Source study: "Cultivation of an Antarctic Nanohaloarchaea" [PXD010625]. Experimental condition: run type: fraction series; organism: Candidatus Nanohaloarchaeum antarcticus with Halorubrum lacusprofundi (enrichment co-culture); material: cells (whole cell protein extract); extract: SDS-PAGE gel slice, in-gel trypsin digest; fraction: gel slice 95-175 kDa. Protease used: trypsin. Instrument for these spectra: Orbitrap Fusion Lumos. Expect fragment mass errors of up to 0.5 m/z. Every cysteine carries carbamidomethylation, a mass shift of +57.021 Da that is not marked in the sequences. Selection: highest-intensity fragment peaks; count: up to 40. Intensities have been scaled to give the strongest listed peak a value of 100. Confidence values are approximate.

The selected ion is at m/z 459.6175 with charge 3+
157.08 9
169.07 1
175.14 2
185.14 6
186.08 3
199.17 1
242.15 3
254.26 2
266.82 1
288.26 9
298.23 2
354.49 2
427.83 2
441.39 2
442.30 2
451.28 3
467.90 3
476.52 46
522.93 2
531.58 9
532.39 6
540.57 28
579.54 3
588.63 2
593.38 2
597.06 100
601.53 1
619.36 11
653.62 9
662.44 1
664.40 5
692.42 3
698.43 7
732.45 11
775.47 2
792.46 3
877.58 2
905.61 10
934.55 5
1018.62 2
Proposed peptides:
1. ALLQPRPLAEIR | 99%
Mods: none | Elemental formula: C62H109N19O16 | Calculated monoisotopic mass: 1375.8300 Da | Precursor mass error: +0.5 ppm | Share of listed intensity explained: 72% | Bonds covered: 7 of 11 | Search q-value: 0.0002 | Measured neutral mass: 1375.831 Da | Order not fixed by the main ion series: P5-R6, P7-E10
Peaks accounted for: 157.08 = a2 or y1-H2O | 175.14 = y1 | 185.14 = b2 | 288.26 = y2 | 298.23 = b3 | 476.52 = y8++ | 531.58 = y9-H2O++ | 540.57 = y9++ | 597.06 = y10++ | 653.62 = y11++ | 698.43 = y6 | 934.55 = y8-NH3